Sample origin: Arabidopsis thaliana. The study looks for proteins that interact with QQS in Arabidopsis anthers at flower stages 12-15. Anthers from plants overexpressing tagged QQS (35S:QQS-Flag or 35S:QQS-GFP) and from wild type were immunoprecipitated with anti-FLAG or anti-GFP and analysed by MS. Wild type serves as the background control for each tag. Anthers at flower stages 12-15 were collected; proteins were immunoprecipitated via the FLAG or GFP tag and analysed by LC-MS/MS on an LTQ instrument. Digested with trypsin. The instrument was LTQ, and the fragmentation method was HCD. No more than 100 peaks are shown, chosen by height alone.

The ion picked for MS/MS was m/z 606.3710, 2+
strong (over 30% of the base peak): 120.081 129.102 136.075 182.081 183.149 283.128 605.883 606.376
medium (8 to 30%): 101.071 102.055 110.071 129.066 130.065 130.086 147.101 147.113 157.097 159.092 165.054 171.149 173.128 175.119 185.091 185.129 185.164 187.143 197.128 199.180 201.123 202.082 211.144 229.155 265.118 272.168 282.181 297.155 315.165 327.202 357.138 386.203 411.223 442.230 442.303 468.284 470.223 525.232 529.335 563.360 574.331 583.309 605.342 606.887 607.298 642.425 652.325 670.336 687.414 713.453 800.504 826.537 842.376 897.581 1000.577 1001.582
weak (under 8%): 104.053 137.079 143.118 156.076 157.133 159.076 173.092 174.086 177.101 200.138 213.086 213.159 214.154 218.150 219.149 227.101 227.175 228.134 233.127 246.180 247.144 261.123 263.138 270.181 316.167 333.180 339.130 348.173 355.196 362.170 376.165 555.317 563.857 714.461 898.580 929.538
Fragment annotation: 147.113 is y1 | 246.180 is y2 | 442.303 is y4 | 529.335 is y5 | 642.425 is y6 | 713.453 is y7 | 826.537 is y8 | 897.581 is y9 | 202.082 is b2 | 315.165 is b3 | 386.203 is b4 | 129.102 is y1-H2O | 130.086 is y1-NH3 | 229.155 is y2-NH3 | 297.155 is b3-H2O | 174.086 is a2 | 316.167 is b3 isotope | 714.461 is y7 isotope | 898.580 is y9 isotope
What it could be:
  NSLALALSPVVK [0.99]
PTMs: none
Monoisotopic mass: 1210.7285 Da
Error: -0.9 ppm
Intensity explained: 19%
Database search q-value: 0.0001
Measured neutral mass: 1210.727 Da
Residues the ladder does not order: N1-S2, P9-V10